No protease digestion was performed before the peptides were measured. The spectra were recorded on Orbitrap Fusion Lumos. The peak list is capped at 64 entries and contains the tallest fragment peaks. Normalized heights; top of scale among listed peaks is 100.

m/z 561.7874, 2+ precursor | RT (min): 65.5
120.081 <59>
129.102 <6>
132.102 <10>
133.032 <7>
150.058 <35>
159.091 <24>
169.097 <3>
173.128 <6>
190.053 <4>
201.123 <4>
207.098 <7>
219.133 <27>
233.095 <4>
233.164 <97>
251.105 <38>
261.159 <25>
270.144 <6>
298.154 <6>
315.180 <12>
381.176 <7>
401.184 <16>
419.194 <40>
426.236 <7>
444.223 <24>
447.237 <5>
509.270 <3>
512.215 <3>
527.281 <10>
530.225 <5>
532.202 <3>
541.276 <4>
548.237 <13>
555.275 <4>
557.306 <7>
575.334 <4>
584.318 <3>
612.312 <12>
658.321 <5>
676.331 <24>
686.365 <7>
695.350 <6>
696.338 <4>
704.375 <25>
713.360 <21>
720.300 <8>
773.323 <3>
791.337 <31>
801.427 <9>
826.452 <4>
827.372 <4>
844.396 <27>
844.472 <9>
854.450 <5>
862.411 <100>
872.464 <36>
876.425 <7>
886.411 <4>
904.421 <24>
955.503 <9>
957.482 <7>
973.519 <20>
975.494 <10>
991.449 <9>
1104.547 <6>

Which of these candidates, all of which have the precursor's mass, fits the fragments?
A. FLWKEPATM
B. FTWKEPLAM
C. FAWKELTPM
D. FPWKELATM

Option: A; peptide: FLWKEPATM. b and y ions matched in the spectrum: 14 for A, 3 for B, 3 for C and 6 for D.

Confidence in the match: 99%
Fragment assignments: 120.081 = immonium F; 150.058 = y1; 159.091 = immonium W; 169.097 = int PA; 233.095 = y2-H2O; 233.164 = a2; 251.105 = y2; 261.159 = b2; 270.144 = int PAT; 315.180 = int WK; 401.184 = y4-H2O; 419.194 = y4; 426.236 = int KEPA; 444.223 = int WKE; 447.237 = b3; 530.225 = y5-H2O; 541.276 = int WKEP; 548.237 = y5; 557.306 = int LWKE; 575.334 = b4; 658.321 = y6-H2O; 676.331 = y6; 686.365 = b5-H2O; 704.375 = b5; 801.427 = b6; 844.396 = y7-H2O; 844.472 = a7; 854.450 = b7-H2O; 862.411 = y7; 872.464 = b7; 955.503 = b8-H2O; 957.482 = y8-H2O; 973.519 = b8; 975.494 = y8